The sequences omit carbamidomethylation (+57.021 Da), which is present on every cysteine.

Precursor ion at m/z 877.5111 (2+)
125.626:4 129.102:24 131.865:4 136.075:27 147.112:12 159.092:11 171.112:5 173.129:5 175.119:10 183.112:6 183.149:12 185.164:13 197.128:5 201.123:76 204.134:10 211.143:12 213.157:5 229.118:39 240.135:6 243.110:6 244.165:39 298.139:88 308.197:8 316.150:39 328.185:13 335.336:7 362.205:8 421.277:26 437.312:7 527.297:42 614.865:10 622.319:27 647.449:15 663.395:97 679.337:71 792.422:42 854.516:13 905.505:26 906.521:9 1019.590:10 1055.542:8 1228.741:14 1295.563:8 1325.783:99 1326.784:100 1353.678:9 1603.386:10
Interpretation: DLSLPPLLLLGPYGTGK
Reliability: confident
Competing matches: none
Mods: none
Elemental formula: C83H136N18O23
Precursor mass error: +2.9 ppm
Cleavages seen: 11 of 16
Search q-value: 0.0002
Protein: Probable helicase with zinc finger domain (MEDL_59839, A0A8S3UP86)
Species: Mytilus edulis
Assigned peaks:
y13 iso1: 1326.784
y13: 1325.783
y13++: 663.395
b3-H2O: 298.139
a2: 201.123
y7: 679.337
y8: 792.422
b2: 229.118
b3: 316.150
immonium Y: 136.075
y6: 622.319
internal-LPPL: 421.277
y9: 905.505
y1-H2O: 129.102
internal-PPLLLL: 647.449
y12: 1228.741
internal-LP-CO: 183.149
internal-LP: 211.143
y1: 147.112
y12++: 614.865
y2: 204.134
y4: 362.205
internal-LPP: 308.197
internal-PLLL: 437.312
internal-LG: 171.112

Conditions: The analysed material came from Mytilus edulis. Recorded for this sample: material: digestive gland mitochondria; extract: phosphoprotein enrichment; treatment: normoxic control. The protease used was trypsin. The spectra were recorded on Q Exactive.